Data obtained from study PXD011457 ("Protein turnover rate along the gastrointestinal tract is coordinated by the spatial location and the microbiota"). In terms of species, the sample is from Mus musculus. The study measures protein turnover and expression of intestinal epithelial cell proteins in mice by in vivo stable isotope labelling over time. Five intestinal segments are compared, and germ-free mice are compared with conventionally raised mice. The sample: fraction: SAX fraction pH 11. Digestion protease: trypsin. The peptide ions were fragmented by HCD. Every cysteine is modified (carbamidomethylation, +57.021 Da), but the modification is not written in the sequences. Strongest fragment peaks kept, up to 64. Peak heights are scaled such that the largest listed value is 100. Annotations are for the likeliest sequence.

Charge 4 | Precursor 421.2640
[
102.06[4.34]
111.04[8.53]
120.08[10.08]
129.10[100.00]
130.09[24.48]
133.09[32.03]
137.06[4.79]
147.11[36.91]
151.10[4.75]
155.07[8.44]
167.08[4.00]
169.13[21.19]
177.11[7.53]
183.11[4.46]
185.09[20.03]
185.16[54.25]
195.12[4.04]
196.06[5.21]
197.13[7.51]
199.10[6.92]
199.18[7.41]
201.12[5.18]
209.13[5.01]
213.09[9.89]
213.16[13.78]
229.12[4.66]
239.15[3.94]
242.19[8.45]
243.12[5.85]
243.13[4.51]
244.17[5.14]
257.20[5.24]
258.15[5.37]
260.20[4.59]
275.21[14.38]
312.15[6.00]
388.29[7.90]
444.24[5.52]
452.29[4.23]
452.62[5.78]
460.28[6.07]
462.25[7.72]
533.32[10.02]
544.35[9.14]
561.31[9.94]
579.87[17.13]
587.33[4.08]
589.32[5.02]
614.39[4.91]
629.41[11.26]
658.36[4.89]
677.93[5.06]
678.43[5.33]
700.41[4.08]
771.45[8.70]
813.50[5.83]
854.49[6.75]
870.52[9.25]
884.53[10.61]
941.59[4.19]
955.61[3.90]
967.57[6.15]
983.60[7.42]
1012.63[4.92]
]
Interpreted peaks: y1 +K 147.11, y2 +K 275.21, y3 +L 388.29, y9++ 544.35, y10++ +A 579.87, y11++ +V 629.41, y12++ +P 677.93, y12+++ 452.29, b2 +VI 213.16, y1-H2O 129.10, y1-NH3 130.09, y2-H2O 257.20, a2 185.16, internal DPV 312.15, internal PRYVA 587.33, internal PRYVAL 700.41, y12+++ isotope 452.62, y12++ isotope 678.43
Interpretation: VIDPVAPRYVALLKK
Match probability: 0.99
Monoisotopic mass: 1681.0291 Da | Matched intensity: 49% | Backbone bonds with an ion: 8 of 14 | Source protein: Bifunctional glutamate/proline--tRNA ligase (Eprs1, Q8CGC7) | Location: 499-513